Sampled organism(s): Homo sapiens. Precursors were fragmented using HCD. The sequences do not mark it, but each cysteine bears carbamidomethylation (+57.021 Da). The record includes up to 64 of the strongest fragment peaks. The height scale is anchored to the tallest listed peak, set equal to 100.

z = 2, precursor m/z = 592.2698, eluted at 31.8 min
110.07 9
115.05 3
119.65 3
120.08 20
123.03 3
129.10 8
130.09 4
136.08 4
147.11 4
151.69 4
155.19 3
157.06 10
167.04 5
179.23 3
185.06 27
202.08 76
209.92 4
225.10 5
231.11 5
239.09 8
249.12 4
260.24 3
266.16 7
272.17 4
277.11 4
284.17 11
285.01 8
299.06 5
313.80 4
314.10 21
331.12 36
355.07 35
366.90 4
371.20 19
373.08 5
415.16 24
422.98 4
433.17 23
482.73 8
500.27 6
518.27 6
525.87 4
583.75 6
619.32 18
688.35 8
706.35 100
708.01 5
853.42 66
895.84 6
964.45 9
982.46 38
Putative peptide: SNEFSTFSHK
Chance of being right: 0.99
Close rivals: none in contention
Modified residues: none
Calculated monoisotopic mass: 1182.5306 Da
Explained intensity: 72%
Protein's organism: Homo sapiens
Measured neutral mass: 1182.525 Da
Order taken from the database: S1-N2
Interpreted peaks: 110.07 = H immonium; 120.08 = F immonium; 129.10 = y1-H2O; 130.09 = y1-NH3; 147.11 = y1; 185.06 = b2-NH3; 202.08 = b2; 225.10 = int SH; 231.11 = int TF-H2O; 249.12 = int TF; 266.16 = y2-H2O; 284.17 = y2; 314.10 = b3-NH3; 331.12 = b3; 371.20 = y3; 482.73 = y8-H2O(2+); 518.27 = y4; 583.75 = precursor-NH3(2+); 619.32 = y5; 688.35 = y6-H2O; 706.35 = y6; 853.42 = y7; 964.45 = y8-H2O; 982.46 = y8